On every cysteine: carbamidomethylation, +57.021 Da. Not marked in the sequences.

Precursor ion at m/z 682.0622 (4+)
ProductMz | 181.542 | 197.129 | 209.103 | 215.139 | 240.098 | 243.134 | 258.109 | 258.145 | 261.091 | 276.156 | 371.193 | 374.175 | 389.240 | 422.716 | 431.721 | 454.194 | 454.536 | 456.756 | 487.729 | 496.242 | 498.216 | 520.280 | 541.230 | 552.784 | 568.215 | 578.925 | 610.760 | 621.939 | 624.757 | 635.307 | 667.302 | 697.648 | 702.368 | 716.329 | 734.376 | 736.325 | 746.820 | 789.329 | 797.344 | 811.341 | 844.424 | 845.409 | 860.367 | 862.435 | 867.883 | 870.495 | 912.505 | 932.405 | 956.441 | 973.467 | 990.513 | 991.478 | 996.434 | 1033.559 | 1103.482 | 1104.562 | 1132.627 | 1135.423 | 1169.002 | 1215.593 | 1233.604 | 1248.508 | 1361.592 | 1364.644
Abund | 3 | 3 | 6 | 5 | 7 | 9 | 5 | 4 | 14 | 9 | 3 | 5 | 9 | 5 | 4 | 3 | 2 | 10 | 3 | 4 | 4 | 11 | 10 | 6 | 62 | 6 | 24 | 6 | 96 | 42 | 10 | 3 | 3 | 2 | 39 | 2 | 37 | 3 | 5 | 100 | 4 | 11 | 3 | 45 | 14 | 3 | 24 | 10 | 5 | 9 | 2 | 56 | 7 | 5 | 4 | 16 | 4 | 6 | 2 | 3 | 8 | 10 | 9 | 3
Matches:
- AHNAEHEACDLLMEIEQVDMLEK (confident)
Chemical formula: C113H181N31O41S3
Error: +0.1 ppm
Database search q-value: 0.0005
Source protein: 26S proteasome non-ATPase regulatory subunit 2 (PSMD2, Q13200)
Neutral mass: 2724.220 Da
Residues the ladder does not order: A1-H2, N3-E7, C9-D10, E22-K23
Fragment annotation:
* 209.103 = b2
* 215.139 = internal EI-CO
* 240.098 = internal EQ-H2O
* 243.134 = internal EI
* 258.109 = internal EQ
* 258.145 = y2-H2O
* 261.091 = internal ME
* 276.156 = y2
* 371.193 = internal IEQ
* 374.175 = internal LME
* 389.240 = y3
* 422.716 = y7-H2O²⁺
* 431.721 = y7²⁺
* 454.536 = b12³⁺
* 487.729 = y8-NH3²⁺
* 496.242 = y8²⁺
* 498.216 = b13³⁺
* 520.280 = y4
* 541.230 = b14³⁺
* 552.784 = y9²⁺
* 568.215 = b10²⁺
* 578.925 = b15³⁺
* 621.939 = b16³⁺
* 624.757 = b11²⁺
* 635.307 = y5
* 697.648 = b18³⁺
* 734.376 = y6
* 746.820 = b13²⁺
* 789.329 = b7
* 811.341 = b14²⁺
* 844.424 = y7-H2O
* 845.409 = y7-NH3
* 860.367 = b8
* 862.435 = y7
* 867.883 = b15²⁺
* 932.405 = b16²⁺
* 973.467 = y8-H2O
* 991.478 = y8
* 996.434 = b17²⁺
* 1103.482 = b19²⁺
* 1104.562 = y9
* 1135.423 = b10
* 1169.002 = b20²⁺
* 1215.593 = y10-H2O
* 1233.604 = y10
* 1248.508 = b11
* 1361.592 = b12
* 1364.644 = y11

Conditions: The sample is from Homo sapiens. Conditions of this sample: treatment: in situ SDA crosslinking with UV; fraction: SEC fraction 6. The digest was prepared with trypsin. The measurements were made on Orbitrap Eclipse.